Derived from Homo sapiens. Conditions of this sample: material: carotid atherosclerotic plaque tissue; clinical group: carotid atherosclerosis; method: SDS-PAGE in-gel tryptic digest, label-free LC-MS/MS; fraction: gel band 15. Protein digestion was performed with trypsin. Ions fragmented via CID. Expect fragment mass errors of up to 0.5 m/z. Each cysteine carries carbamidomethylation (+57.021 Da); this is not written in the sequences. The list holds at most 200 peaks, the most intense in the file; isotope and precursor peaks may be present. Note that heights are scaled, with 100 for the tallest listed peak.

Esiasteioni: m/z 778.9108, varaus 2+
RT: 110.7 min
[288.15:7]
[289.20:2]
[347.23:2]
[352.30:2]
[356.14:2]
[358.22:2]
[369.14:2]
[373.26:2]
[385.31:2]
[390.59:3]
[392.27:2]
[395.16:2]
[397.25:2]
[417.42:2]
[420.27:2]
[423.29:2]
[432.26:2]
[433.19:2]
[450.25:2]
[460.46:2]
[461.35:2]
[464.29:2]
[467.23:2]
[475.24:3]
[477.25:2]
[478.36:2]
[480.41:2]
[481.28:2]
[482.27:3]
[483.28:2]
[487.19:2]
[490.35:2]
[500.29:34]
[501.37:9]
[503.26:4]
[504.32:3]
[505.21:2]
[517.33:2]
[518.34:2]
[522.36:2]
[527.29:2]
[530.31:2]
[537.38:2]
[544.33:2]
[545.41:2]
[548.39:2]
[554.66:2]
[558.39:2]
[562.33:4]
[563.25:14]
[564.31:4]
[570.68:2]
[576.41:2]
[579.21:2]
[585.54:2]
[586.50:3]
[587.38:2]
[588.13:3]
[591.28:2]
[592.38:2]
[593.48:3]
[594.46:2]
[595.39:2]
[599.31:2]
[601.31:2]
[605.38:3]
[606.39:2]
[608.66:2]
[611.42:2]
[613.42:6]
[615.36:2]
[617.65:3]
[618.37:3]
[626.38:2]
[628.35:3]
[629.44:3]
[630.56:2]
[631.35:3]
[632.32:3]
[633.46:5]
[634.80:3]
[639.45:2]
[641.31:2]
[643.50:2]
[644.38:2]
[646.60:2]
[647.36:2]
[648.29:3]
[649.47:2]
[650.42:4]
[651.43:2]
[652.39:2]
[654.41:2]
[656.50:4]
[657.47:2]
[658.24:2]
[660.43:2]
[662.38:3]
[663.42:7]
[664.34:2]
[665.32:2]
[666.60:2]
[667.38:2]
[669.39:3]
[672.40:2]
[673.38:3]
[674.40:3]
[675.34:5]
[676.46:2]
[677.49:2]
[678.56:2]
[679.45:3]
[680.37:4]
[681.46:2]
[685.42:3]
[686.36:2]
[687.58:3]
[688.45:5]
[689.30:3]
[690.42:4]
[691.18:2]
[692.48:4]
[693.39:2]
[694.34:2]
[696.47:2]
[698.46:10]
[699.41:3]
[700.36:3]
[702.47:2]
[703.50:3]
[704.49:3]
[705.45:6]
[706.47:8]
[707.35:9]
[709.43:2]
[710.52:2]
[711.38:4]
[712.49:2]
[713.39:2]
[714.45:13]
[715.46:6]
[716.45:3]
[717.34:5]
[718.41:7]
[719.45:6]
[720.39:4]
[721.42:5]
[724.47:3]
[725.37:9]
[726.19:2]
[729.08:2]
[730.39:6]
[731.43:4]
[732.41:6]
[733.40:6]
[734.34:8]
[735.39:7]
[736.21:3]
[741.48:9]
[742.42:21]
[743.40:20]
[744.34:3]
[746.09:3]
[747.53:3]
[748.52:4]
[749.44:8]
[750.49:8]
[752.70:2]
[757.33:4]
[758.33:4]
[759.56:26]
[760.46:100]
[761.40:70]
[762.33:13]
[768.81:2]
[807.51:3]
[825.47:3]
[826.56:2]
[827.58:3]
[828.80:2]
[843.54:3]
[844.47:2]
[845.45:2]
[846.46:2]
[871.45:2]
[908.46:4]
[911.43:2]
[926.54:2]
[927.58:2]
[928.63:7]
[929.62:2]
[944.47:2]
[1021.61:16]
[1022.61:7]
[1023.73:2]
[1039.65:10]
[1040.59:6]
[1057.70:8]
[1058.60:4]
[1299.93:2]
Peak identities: 288.15 -> y2 +LR, 613.42 -> y5 +IPD, 714.45 -> y6 +T, 827.58 -> y7 +I, 928.63 -> y8 +T, 629.44 -> b5, 730.39 -> b6 +T, 843.54 -> b7 +I, 944.47 -> b8 +T, 825.47 -> b7-H2O, 500.29 -> y4 or b4, 1039.65 -> b9-H2O or y9-H2O, 1057.70 -> y9 or b9, 715.46 -> y6 13C, 826.56 -> b7-H2O 13C, 929.62 -> y8 13C
Possible identities:
  EQELETITIPDLR (85%)
Formula: C67H113N17O25 | Calculated monoisotopic mass: 1555.8094 Da | Error: -1.5 ppm | Intensity explained: 12% | Bonds covered: 5 of 12 | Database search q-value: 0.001 | Protein match: Phospholipid transfer protein (PLTP, P55058) | Species: Homo sapiens | Measured neutral mass: 1555.807 Da | Stretches of unproven order: E1-E5, I9-D11, L12-R13